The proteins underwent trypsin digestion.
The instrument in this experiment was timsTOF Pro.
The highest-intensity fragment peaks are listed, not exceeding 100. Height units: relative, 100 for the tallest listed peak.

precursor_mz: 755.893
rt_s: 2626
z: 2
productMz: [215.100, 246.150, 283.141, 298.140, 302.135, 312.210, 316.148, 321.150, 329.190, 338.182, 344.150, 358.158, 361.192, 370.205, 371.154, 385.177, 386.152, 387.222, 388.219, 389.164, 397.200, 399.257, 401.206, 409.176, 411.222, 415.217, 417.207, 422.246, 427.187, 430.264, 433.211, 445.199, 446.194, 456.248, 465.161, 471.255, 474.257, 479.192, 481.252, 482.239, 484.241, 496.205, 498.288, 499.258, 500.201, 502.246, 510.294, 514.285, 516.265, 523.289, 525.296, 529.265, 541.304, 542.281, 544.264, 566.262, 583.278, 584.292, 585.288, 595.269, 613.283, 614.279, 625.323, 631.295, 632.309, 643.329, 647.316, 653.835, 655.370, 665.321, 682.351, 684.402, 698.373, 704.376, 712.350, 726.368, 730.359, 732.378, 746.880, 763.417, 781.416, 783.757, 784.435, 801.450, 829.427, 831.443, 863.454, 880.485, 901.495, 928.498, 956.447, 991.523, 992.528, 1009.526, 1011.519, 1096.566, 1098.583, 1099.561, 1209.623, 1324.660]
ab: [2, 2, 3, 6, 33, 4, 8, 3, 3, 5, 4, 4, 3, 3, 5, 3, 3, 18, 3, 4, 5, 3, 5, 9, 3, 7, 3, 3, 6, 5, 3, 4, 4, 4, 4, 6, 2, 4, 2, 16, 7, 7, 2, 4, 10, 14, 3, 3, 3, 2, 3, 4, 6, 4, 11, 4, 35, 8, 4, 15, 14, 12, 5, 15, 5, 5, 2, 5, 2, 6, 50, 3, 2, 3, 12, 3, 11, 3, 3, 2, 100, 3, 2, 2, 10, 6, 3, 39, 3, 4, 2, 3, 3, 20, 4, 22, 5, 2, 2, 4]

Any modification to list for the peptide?
Modifications to report: none.

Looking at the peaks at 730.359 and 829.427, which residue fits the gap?
Gap: 99.068 | Match: valine (V) | Residue mass: 99.068

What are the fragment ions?
338.182 (y2 +YR); 482.239 (y4 +GS); 583.278 (y5 +T); 682.351 (y6 +V); 781.416 (y7 +V); 880.485 (y8 +V); 1009.526 (y9 +E); 1096.566 (y10 +S); 1324.660 (y12 +DL); 302.135 (b3 +SVD); 415.217 (b4 +L); 502.246 (b5 +S); 631.295 (b6 +E); 730.359 (b7 +V); 829.427 (b8 +V); 928.498 (b9 +V); 321.150 (y2-NH3); 566.262 (y5-NH3); 665.321 (y6-NH3); 763.417 (y7-H2O); 863.454 (y8-NH3); 991.523 (y9-H2O); 653.835 (y12-H2O++); 397.200 (b4-H2O); 484.241 (b5-H2O); 613.283 (b6-H2O); 712.350 (b7-H2O); 1011.519 (b10-H2O); 387.222 (a4); 474.257 (a5); 746.880 (prec-H2O++); 215.100 (int. VD); 298.140 (int. DLS-H2O); 316.148 (int. DLS); 399.257 (int. VVVT); 992.528 (y9-H2O 13C)

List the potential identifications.
* SVDLSEVVVTGSYR - 99%

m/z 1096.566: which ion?
m/z 1096.566 is assigned as y10, that is, the last 10 residues (SEVVVTGSYR), charge 1+.

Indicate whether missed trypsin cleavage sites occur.
No missed cleavages.

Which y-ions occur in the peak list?
y2, y4, y5, y6, y7, y8, y9, y10 and y12.